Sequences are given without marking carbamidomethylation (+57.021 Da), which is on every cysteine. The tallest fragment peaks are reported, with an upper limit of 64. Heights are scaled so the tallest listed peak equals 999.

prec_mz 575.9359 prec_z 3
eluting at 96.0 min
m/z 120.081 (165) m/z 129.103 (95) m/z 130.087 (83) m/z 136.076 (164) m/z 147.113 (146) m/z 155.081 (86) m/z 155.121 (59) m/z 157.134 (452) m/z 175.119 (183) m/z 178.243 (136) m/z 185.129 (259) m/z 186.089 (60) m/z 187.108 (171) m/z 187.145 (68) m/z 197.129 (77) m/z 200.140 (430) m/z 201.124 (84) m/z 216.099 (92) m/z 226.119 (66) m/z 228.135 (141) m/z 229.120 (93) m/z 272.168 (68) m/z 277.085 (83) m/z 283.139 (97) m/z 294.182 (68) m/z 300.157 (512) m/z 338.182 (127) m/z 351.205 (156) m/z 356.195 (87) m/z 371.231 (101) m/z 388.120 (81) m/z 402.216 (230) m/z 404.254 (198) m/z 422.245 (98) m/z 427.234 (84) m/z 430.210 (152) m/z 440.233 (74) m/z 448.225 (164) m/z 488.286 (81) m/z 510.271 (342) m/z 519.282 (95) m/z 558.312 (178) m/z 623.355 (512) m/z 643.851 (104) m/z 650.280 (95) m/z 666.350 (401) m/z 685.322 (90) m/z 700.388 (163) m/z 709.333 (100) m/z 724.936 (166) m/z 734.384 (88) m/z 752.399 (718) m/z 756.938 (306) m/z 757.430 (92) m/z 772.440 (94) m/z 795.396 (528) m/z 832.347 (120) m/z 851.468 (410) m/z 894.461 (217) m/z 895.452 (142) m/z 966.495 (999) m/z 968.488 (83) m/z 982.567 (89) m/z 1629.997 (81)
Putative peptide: NIQAEEM(ox)VEFDSGIK
Estimated probability: 0.99
Modifications: oxidation on M7; Formula: C73H116N18O28S; Calculated monoisotopic mass: 1724.7927 Da; Source protein: ATP synthase subunit alpha, mitochondrial (atp-1, Q9XXK1); Protein positions: 74-88; Species: Caenorhabditis elegans; Precursor neutral mass: 1724.786 Da; Residues whose order the peaks leave open: N1-I2, S12-I14
Assigned peaks: 120.081 (imm. F) | 129.103 (y1-H2O+) | 130.087 (y1-NH3+) | 147.113 (y1+) | 200.140 (a2+) | 228.135 (b2+) | 338.182 (b3-H2O+) | 356.195 (b3+) | 404.254 (y4+) | 427.234 (b4+) | 519.282 (y5+) | 666.350 (y6+) | 685.322 (b6+) | 795.396 (y7+) | 832.347 (b7+) | 894.461 (y8+)

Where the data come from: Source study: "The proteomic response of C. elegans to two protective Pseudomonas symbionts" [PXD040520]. Derived from Caenorhabditis elegans. The sample: material: whole body; genotype: wild type; treatment: Escherichia coli OP50 (control); time: 12 h post L4 (young adult); medium: peptone-free medium plates. The protease here was trypsin. MS2 spectra: HCD, acquired on Orbitrap Fusion Lumos.